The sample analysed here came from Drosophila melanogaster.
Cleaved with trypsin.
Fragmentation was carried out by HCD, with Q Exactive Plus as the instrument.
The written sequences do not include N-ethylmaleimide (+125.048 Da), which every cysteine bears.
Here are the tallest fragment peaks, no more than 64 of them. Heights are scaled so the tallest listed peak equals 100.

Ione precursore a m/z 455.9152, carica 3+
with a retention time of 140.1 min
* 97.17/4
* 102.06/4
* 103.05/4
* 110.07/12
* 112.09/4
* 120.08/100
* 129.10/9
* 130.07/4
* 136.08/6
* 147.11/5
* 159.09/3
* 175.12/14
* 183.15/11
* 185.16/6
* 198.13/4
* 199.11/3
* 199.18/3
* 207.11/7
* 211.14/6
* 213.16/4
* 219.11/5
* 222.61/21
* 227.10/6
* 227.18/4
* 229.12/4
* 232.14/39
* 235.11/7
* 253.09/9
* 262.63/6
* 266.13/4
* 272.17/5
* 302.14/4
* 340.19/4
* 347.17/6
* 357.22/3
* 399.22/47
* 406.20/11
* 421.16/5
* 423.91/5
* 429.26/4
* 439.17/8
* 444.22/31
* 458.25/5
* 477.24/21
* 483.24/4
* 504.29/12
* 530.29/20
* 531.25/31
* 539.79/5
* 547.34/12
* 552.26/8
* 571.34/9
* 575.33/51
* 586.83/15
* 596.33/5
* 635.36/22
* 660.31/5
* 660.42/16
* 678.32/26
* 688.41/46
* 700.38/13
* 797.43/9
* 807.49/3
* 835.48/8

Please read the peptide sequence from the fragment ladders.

In neutral form, the 3+ precursor at m/z 455.9152 has a mass of 1364.724 Da.

Start at 19.018 (water plus a proton) and follow the y series from the C-terminus:
y1 175.12: +156.10 = R
y2 232.14: +57.02 = G
y3 347.17: +115.03 = D
y4 444.22: +97.05 = P
y5 531.25: +87.03 = S
y6 678.32: +147.07 = F
Beyond the last y ion, up to the whole peptide (MH+): 687.41 = a gap (residues unknown)

b ladder as read from the N-terminus, with a proton (1.007) as the base:
b(n) 357.22: +356.21 = a gap (residues unknown)
b(n) 504.29: +147.07 = F
b(n) 575.33: +71.04 = A
b(n) 688.41: +113.08 = L/I
b(n) 835.48: +147.07 = F

Reading, N- to C-terminus: (356.21 Da)FALFSPDGR (unresolved stretches are given as masses). Any L could be I.

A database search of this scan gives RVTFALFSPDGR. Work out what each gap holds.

Gap 356.21 -> RVT (356.217)
Whole peptide: calculated 1364.720 Da, measured 1364.724.

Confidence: 0.99
Peaks accounted for: 112.09 -> imm R-NH3, 120.08 -> b2-NH3 2+, 175.12 -> y1, 207.11 -> int(FS-CO), 219.11 -> int(FA), 222.61 -> y4 2+, 232.14 -> y2, 235.11 -> int(FS), 266.13 -> y5 2+, 347.17 -> y3, 357.22 -> b3, 444.22 -> y4, 504.29 -> b4, 531.25 -> y5, 547.34 -> a5, 575.33 -> b5, 660.31 -> y6-H2O, 660.42 -> a6, 678.32 -> y6, 688.41 -> b6, 807.49 -> a7, 835.48 -> b7